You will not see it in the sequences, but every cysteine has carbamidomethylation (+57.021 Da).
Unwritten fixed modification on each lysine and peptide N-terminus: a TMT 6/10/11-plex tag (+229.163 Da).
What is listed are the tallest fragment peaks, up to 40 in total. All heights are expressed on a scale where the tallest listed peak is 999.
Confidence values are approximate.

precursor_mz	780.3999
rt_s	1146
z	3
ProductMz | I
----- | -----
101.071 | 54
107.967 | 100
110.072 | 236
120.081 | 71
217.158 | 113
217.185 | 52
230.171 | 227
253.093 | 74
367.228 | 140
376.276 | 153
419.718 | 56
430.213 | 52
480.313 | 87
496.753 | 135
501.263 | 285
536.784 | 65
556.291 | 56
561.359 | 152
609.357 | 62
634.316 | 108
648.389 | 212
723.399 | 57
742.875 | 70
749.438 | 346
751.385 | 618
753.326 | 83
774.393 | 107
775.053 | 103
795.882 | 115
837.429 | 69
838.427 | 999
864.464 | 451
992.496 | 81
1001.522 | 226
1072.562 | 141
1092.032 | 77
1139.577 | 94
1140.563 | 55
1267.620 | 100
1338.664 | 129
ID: HLENDPGFQAHDTSGQK
ID confidence: 0.99
Alternatives: n/a
Formula: C95[13C]8H157N27[15N]2O33 | Monoisotopic mass: 2338.1708 Da | Precursor mass error: +3.0 ppm | Bonds covered: 14 of 16 | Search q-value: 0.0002 | Species: Rattus norvegicus | Residues whose order the peaks leave open: P6-G7, G15-Q16
Peaks accounted for:
376.28: y1
561.36: y3
648.39: y4
749.44: y5
864.46: y6
1001.52: y7
501.26: y7++
1072.56: y8
536.78: y8++
751.39: y12++
367.23: b1
480.31: b2
609.36: b3
723.40: b4
838.43: b5
419.72: b5++
992.50: b7
496.75: b7++
1139.58: b8
1267.62: b9
634.32: b9++
1338.66: b10
795.88: b12++
742.88: y12-NH3++
774.39: precursor-H2O+++
253.09: internal-HD
430.21: internal-PGFQ
101.07: imm(Q)
110.07: imm(H)
120.08: imm(F)
230.17: tag ion

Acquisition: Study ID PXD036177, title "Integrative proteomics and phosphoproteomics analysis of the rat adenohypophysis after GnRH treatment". The specimen is from Rattus norvegicus. Sample details: material: adenohypophysis; multiplexed conditions: negative control and GnRH (gonadorelin) treated. Protein digestion was performed with trypsin. Instrument: Q Exactive HF; fragmentation: HCD.